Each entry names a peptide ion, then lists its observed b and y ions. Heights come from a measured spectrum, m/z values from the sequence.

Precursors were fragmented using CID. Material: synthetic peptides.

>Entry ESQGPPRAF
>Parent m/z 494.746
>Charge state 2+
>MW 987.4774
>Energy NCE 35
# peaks
* 166.086 0.21 = y1
* 217.082 0.08 = b2
* 237.123 0.13 = y2
* 294.169 0.17 = y5 2+
* 322.679 0.01 = y6 2+
* 345.140 0.10 = b3
* 386.709 0.80 = y7 2+
* 393.224 0.20 = y3
* 402.162 0.21 = b4
* 412.206 0.16 = b8 2+
* 430.225 0.06 = y8 2+
* 490.277 0.10 = y4
* 587.330 0.88 = y5
* 596.267 0.02 = b6
* 644.352 1.00 = y6
* 752.369 0.04 = b7
* 772.410 0.10 = y7
* 823.406 0.05 = b8
* 859.442 0.04 = y8

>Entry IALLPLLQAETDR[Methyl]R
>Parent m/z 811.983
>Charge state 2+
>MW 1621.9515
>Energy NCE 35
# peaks
* 298.213 0.37 = b3
* 345.236 1.00 = y2
* 411.297 0.09 = b4
* 445.228 0.02 = y7 2+
* 460.263 0.02 = y3
* 501.770 0.08 = y8 2+
* 508.349 0.14 = b5
* 558.312 0.03 = y9 2+
* 561.310 0.18 = y4
* 606.838 0.85 = y10 2+
* 621.433 0.24 = b6
* 663.380 0.41 = y11 2+
* 690.353 0.09 = y5
* 719.922 0.31 = y12 2+
* 724.927 0.08 = b13 2+
* 734.517 0.19 = b7
* 755.441 0.17 = y13 2+
* 761.390 0.12 = y6
* 862.576 0.13 = b8
* 889.449 0.08 = y7
* 933.613 0.17 = b9
* 1002.533 0.04 = y8
* 1062.656 0.25 = b10
* 1115.617 0.03 = y9
* 1163.703 0.04 = b11
* 1212.670 0.47 = y10
* 1278.730 0.67 = b12
* 1325.754 0.05 = y11
* 1448.847 0.24 = b13

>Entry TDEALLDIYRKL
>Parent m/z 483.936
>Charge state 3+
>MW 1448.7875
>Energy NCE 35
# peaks
* 217.082 0.17 = b2
* 260.197 0.03 = y2
* 346.124 0.03 = b3
* 346.726 0.13 = y5 2+
* 404.240 0.04 = y6 2+
* 417.162 0.03 = b4
* 460.782 0.10 = y7 2+
* 517.324 0.16 = y8 2+
* 530.246 0.01 = b5
* 552.842 0.27 = y9 2+
* 579.361 0.03 = y4
* 617.364 1.00 = y10 2+
* 674.877 0.34 = y11 2+
* 692.445 0.01 = y5
* 758.357 0.02 = b7
* 807.472 0.02 = y6

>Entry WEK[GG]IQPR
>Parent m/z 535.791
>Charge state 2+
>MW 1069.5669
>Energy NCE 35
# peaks
* 175.119 0.06 = y1
* 272.172 0.60 = y2
* 316.129 0.15 = b2
* 378.230 0.20 = y5 2+
* 400.230 0.59 = y3
* 442.751 0.04 = y6 2+
* 448.735 0.09 = b6 2+
* 513.314 1.00 = y4
* 558.267 0.30 = b3
* 671.351 0.19 = b4
* 755.452 0.65 = y5
* 799.410 0.21 = b5
* 884.495 0.09 = y6
* 896.462 0.04 = b6

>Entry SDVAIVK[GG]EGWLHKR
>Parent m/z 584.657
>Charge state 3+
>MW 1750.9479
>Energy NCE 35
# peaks
* 175.119 0.02 = y1
* 203.066 0.04 = b2
* 302.135 0.13 = b3
* 303.214 0.03 = y2
* 370.222 0.02 = y5 2+
* 373.172 0.11 = b4
* 398.732 0.05 = y6 2+
* 440.273 0.04 = y3
* 463.254 0.05 = y7 2+
* 486.256 0.08 = b5
* 553.357 0.03 = y4
* 633.857 0.85 = y9 2+
* 690.399 0.55 = y10 2+
* 725.917 1.00 = y11 2+
* 775.452 0.41 = y12 2+
* 789.425 0.02 = b13 2+
* 796.458 0.04 = y6
* 832.965 0.06 = y13 2+
* 925.500 0.01 = y7
* 956.505 0.01 = b8

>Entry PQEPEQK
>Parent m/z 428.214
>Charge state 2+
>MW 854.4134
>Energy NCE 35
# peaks
* 147.113 0.12 = y1
* 226.119 0.82 = b2
* 251.137 0.04 = y4 2+
* 275.171 0.59 = y2
* 355.161 1.00 = b3
* 379.688 0.06 = y6 2+
* 404.214 0.06 = y3
* 452.214 0.08 = b4
* 501.267 0.98 = y4
* 581.257 0.79 = b5
* 630.309 0.92 = y5
* 709.315 0.20 = b6
* 758.368 0.29 = y6